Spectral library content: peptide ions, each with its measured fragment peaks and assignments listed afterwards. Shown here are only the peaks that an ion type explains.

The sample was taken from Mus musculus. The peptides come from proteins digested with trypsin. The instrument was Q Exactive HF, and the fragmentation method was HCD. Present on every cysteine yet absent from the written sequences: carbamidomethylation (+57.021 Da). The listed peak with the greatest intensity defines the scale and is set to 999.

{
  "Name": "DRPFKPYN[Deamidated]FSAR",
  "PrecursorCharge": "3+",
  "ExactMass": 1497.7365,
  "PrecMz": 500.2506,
  "data": [[120.081, 219, "imm(F)"], [136.075, 247, "imm(Y)"], [158.091, 107, "y1-NH3"], [175.118, 465, "y1"], [217.133, 117, "int(PF-CO)"], [229.129, 51, "y2-NH3"], [233.127, 314, "int(PY-CO)"], [245.129, 105, "int(PF)"], [255.108, 367, "b2-NH3"], [261.123, 72, "int(PY)"], [272.135, 211, "b2"], [276.171, 51, "int(FK)"], [316.160, 83, "y3-NH3"], [333.186, 114, "y3"], [371.206, 115, "b6++"], [376.148, 101, "int(PYN[Deamidated])"], [428.206, 65, "y7++"], [462.244, 44, "y4-H2O"], [463.231, 55, "y4-NH3"], [480.255, 999, "y4"], [488.261, 242, "a4"], [510.254, 46, "b8++"], [516.254, 201, "b4"], [529.324, 134, "int(RPFK)"], [578.252, 78, "y5-NH3"], [595.282, 670, "y5"], [644.348, 491, "b5"], [758.341, 341, "y6"], [855.397, 184, "y7"]]
}
Est. probability: 99%